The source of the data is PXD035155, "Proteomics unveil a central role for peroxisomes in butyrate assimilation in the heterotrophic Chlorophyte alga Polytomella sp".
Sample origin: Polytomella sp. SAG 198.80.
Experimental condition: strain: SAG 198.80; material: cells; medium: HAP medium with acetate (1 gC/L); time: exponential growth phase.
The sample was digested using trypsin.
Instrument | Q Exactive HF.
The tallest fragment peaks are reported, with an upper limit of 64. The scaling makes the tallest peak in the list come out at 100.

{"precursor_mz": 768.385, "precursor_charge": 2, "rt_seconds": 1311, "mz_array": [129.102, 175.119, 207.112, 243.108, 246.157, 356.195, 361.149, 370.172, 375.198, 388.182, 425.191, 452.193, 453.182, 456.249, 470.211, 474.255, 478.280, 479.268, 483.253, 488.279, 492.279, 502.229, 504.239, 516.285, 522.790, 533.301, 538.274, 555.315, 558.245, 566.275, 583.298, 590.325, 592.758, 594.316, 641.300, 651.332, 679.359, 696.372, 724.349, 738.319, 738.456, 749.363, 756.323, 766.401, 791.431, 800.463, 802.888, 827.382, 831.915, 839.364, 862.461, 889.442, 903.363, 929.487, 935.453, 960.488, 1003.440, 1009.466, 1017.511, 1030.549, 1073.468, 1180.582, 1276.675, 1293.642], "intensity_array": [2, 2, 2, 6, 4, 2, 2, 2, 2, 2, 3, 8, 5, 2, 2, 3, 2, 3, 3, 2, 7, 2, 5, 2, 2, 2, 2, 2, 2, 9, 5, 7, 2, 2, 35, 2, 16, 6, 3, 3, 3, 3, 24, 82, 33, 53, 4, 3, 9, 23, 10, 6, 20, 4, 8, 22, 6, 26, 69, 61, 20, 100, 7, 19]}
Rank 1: GGQIYGC(cam)PIGGTISR
Confidence in the match: almost certain
Elemental formula: C65H106N20O21S
Monoisotopic mass: 1534.7562 Da
Matched intensity: 36%
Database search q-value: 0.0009
Protein match: proteasome endopeptidase complex (PPAR00522_LOCUS1389, A0A7S0UK46)
Position in protein: 122-136
Neutral mass: 1534.755 Da
Peaks accounted for: 1180.582 [y11] | 1017.511 [y10] | 800.463 [y8] | 960.488 [y9] | 1293.642 [y12] | 590.325 [y6] | 243.108 [b3] | 516.285 [y5-NH3] | 175.119 [y1] | 533.301 [y5] | 356.195 [b4] | 502.229 [b5-NH3]